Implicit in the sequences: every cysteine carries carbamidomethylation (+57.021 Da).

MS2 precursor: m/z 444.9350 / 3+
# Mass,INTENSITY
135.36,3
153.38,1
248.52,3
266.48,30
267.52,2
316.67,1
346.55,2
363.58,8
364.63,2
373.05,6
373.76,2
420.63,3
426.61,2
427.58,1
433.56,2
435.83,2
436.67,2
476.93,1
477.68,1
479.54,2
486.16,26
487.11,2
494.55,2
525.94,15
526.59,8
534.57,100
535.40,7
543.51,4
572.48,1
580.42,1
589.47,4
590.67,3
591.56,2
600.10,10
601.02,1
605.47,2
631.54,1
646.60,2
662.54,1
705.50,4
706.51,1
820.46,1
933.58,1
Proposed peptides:
1. K(+6.02)LDPELHLDIK(+6.02)	secure, 99%
Modifications: a heavy SILAC label on K1 and a heavy SILAC label on K11; Molecular formula: C48[13C]12H101N15O18; Mass error: -1.5 ppm; Matched intensity: 71%; Cleavages seen: 6 of 10; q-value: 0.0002; Source protein: Interleukin enhancer-binding factor 2 (ILF2, Q12905); Measured neutral mass: 1331.783 Da; Order taken from the database: P4-E5, L6-H7, L8-D9, I10-K11
Matched peaks:
135.36: y1-H2O
266.48: y2
346.55: b3-NH3
363.58: b3
364.63: b3 isotope
373.05: y6++
420.63: b7++
486.16: y8++
534.57: b9++
543.51: y9++
589.47: b5
600.10: y10++

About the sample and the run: The sample derives from Homo sapiens. Conditions of this sample: strain: HCT116; material: cells; treatment: anti-FLAG immunoprecipitation (iChIP of p16INK4A locus). The peptides come from proteins digested with trypsin. Acquisition details: instrument LTQ Orbitrap Velos, fragmentation CID. Fragment m/z values are accurate only to about 0.5.